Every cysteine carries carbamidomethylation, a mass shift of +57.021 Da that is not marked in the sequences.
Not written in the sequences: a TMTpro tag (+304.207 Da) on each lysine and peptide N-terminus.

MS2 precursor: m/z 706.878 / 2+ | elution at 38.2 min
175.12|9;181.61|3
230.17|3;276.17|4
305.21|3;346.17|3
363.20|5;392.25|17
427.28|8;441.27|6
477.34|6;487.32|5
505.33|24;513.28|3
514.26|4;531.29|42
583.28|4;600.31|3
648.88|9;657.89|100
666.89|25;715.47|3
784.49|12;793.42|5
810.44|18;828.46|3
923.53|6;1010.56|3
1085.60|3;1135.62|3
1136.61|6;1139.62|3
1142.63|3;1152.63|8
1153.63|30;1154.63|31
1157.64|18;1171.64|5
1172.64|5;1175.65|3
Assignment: SLPLS(ph)PASTR - very strong
PTMs: phosphorylation on S5
Share of listed intensity explained: 59%
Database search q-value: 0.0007
Species: Homo sapiens
Neutral mass: 1411.741 Da
Termini: one end was not made by the enzyme
Order not shown by the fragments: P3-L4, P6-A7
Matched peaks:
y1	175.12
y2	276.17
intact tag	305.21
y3-NH3	346.17
y3	363.20
b1	392.25
a2	477.34
b2-H2O	487.32
b2	505.33
y5-H2O	513.28
y5-NH3	514.26
y5	531.29
y6-H3PO4	600.31
prec-H3PO4 2+	657.89
b4	715.47
b5-H3PO4	784.49
y8-H3PO4	810.44
y9-H3PO4	923.53

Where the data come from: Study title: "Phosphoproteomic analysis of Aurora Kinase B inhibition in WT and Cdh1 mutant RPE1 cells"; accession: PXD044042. The sample was prepared from Homo sapiens. Experimental condition: strain: RPE1; material: cells; tmt mix: wild type and Cdh1 mutant, barasertib and untreated. Enzymatic digestion was performed using trypsin. Measured on Orbitrap Eclipse (HCD).